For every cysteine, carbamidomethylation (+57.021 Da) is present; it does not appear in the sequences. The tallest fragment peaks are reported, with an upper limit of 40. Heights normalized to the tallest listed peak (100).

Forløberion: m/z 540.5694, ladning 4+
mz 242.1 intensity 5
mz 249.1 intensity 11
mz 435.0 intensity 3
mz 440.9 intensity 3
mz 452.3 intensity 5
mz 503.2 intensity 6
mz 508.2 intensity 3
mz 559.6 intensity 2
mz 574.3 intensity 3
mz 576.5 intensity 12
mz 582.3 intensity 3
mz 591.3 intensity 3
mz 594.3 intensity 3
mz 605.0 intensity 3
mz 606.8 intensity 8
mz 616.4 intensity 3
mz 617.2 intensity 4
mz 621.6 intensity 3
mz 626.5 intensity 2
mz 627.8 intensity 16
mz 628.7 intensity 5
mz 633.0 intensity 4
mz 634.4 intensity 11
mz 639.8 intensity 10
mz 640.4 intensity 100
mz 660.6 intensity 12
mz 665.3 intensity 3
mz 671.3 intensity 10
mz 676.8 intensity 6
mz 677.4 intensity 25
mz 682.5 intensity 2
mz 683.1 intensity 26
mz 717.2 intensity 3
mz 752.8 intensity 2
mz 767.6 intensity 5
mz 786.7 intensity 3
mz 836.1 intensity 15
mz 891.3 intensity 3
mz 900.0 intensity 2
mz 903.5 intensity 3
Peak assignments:
249.1  y2 +TE
576.5  y11^2
633.0  y12^2 +L
606.8  y17^3
640.4  y18^3 +T
683.1  y19^3 +Q
242.1  b2 +IQ
Candidate sequences:
1. IQTAVRLILPGELAKHAVTE - very strong
Precursor error: +0.5 ppm; Explained intensity: 47%; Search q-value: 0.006; Protein: Histone H2B-alpha (htb1, P04913); Organism: Schizosaccharomyces pombe; Neutral mass: 2158.248 Da; Order not shown by the fragments: A4-I8, P10-V18, T19-E20

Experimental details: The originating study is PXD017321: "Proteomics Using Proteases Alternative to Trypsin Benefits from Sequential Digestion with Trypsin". The specimen is from Schizosaccharomyces pombe OY26. Conditions of this sample: strain: oy26; material: whole cell lysate; extract: in-gel digest with GluC. Digestion protease: Glu-C. The spectra come from LTQ Orbitrap Elite, and fragmentation was by CID. Fragment m/z values are accurate only to about 0.5.